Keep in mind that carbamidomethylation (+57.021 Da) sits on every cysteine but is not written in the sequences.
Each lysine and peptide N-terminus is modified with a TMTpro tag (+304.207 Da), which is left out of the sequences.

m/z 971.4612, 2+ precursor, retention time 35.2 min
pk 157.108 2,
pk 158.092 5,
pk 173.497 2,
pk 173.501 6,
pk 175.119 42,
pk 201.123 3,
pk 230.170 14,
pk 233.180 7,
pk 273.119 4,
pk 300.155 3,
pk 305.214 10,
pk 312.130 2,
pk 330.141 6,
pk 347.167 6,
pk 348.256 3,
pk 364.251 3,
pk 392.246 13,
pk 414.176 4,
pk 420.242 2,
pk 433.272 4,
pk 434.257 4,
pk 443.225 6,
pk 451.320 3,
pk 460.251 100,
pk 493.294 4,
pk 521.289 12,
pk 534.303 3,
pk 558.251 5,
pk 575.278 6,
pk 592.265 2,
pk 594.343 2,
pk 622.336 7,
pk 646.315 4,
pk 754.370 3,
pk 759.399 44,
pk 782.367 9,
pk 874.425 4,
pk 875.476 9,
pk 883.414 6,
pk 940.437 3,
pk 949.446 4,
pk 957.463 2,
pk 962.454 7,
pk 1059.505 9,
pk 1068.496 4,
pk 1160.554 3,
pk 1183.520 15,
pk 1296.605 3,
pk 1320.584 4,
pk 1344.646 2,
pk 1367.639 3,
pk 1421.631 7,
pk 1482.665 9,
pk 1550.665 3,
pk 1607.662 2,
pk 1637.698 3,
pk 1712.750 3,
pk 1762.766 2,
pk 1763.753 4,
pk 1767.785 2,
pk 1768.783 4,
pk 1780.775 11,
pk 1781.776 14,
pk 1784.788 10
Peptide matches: {"SETCTGQDLADLGDR": "99%"}
PTMs: only the fixed ones | Elemental formula: C71[13C]7H129N21[15N]2O32S | Intensity explained: 75% | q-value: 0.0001 | Source protein: SPARC/osteonectin, cwcv and kazal like domains proteoglycan 2 (Spock2, A0ABK0M3A9) | Taxon: Rattus norvegicus | Measured neutral mass: 1940.908 Da
Peak labels:
ion	m/z
y1	175.12
y3	347.17
y4	460.25
y5	575.28
y6	646.32
y7	759.40
y8	874.43
y10	1059.51
y11	1160.55
y12	1320.58
y13	1421.63
y14	1550.67
b1	392.25
b2	521.29
b3	622.34
b4	782.37
b5	883.41
b6	940.44
b7	1068.50
b8	1183.52
b9	1296.61
b10	1367.64
b11	1482.67
b14	1767.79
y1-H2O	157.11
y1-NH3	158.09
y2-NH3	273.12
y3-NH3	330.14
y4-NH3	443.23
y5-NH3	558.25
a1	364.25
a2	493.29
a3	594.34
a4	754.37
precursor-H2O++	962.45
internal DLA	300.16
cleaved tag	305.21
b14 isotope	1768.78

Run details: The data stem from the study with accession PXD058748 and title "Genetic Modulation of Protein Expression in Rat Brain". Biological source: Rattus norvegicus. The sample: material: whole brain. Proteolysis: trypsin. Instrument: Orbitrap Fusion; fragmentation: HCD.